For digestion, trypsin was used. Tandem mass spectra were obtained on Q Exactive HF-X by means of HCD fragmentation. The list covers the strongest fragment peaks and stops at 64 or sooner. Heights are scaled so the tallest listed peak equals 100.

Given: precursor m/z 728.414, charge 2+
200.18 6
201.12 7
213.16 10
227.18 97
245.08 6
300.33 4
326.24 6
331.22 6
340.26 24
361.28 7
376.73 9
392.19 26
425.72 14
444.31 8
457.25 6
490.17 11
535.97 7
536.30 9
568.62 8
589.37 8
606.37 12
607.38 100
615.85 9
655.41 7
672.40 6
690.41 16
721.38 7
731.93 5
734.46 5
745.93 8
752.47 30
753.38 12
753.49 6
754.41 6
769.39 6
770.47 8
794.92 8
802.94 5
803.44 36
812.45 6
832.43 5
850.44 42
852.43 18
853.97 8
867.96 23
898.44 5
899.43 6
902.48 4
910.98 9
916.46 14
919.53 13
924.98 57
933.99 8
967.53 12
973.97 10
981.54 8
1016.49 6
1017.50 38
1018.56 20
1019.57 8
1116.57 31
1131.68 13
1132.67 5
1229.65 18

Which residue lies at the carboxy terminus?
K, that is, lysine.

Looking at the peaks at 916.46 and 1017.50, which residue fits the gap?
Gap 101.04: threonine (T), residue mass 101.05.

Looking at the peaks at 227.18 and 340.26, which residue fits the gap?
gap=113.08; residue=leucine or isoleucine (L/I); residue mass=113.08

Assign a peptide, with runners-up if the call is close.
* ILIVTQT[Phospho]PPYVK[Label:2H(4)] | very high, 99%

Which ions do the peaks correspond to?
607.38 y5, 227.18 b2, 1017.50 y8, 1116.57 y9, 340.26 b3, 1229.65 y10, 690.41 y6-H3PO4, 916.46 y7, 919.53 y8-H3PO4, 1131.68 y10-H3PO4, 899.43 y7-NH3, 457.25 internal PPYV, 326.24 internal LIV, 832.43 b7-NH3, 898.44 y7-H2O

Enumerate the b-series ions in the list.
b2 and b3.

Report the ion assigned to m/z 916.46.
m/z 916.46 represents y7, namely the last 7 residues (QTPPYVK), charge 1+.

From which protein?
La-related protein 1B (LARP1B, Q659C4), residues 448 to 459.